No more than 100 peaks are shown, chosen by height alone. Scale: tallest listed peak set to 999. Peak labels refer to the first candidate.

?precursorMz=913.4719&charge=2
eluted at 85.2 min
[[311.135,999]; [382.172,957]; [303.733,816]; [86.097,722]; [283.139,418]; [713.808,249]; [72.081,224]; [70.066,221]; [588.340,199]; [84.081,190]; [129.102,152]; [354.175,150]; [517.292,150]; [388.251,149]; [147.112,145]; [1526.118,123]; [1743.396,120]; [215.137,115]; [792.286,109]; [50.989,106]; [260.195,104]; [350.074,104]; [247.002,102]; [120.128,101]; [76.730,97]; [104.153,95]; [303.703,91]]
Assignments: 84.081 [imm K-NH3], 86.097 [imm L/I], 129.102 [y1-H2O], 147.112 [y1], 215.137 [int LT], 260.195 [y2], 283.139 [a4], 311.135 [b4], 354.175 [a5], 382.172 [b5], 388.251 [y3], 517.292 [y4], 588.340 [y5]
Putative peptide: [Gln->pyro-Glu]-QGAAALTDLDWLAEQIK
ID confidence: 0.90
Modifications: cyclisation to pyroglutamate on the N-terminus; Error: +1.9 ppm; Explained intensity: 64%; Order not fixed by the main ion series: Q1-A4, L6-L12

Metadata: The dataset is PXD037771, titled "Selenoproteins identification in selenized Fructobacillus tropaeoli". organism=Fructobacillus tropaeoli. Experimental condition: strain: CRL 2034; material: cell-free extract; medium: MRSf; time: 24 h growth; extract: size-exclusion chromatography selenium peak fraction, trypsin digest. The digestion used trypsin. MS2 spectra: HCD, acquired on Q Exactive HF.